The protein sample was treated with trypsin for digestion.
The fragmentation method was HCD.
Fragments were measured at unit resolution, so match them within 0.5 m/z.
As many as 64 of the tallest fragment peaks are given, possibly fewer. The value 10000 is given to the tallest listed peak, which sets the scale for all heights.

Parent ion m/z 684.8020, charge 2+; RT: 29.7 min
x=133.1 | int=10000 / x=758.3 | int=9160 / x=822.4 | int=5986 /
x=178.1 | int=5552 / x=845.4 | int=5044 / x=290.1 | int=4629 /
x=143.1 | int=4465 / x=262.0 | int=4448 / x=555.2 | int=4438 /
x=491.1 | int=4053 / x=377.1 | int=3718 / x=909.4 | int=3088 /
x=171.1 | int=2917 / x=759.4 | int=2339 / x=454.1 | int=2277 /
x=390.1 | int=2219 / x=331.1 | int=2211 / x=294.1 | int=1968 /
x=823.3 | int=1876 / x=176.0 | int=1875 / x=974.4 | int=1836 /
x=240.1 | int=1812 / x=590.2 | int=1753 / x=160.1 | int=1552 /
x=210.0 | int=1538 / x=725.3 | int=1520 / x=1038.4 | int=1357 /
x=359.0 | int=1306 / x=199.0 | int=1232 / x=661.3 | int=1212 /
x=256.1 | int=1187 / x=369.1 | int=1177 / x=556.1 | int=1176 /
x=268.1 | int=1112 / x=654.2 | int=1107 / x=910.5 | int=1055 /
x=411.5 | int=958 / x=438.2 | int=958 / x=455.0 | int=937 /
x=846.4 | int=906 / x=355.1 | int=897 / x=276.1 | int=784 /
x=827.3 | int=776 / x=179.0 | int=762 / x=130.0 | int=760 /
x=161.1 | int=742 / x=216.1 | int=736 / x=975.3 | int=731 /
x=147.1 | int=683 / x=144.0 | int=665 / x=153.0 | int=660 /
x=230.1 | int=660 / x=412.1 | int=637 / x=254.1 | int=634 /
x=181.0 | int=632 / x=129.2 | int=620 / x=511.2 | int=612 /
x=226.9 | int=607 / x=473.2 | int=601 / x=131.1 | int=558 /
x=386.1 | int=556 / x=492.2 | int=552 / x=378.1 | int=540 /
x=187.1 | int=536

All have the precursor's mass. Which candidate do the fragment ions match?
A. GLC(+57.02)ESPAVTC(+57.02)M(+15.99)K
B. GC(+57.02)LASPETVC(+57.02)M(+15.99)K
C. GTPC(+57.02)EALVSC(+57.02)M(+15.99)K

Answer: A (GLC(+57.02)ESPAVTC(+57.02)M(+15.99)K). Count of matched b and y ions: 13 for A, 6 for B and 5 for C.

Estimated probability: 0.99
Peaks accounted for: 822.4 -> y7, 143.1 -> a2, 555.2 -> y4, 909.4 -> y8, 171.1 -> b2, 454.1 -> y3, 331.1 -> b3, 294.1 -> y2, 823.3 -> y7 M+1, 725.3 -> y6, 1038.4 -> y9, 556.1 -> y4 M+1, 654.2 -> y5, 910.5 -> y8 M+1, 455.0 -> y3 M+1, 276.1 -> y2-18, 130.0 -> y1-17, 147.1 -> y1, 153.0 -> b2-18, 129.2 -> y1-18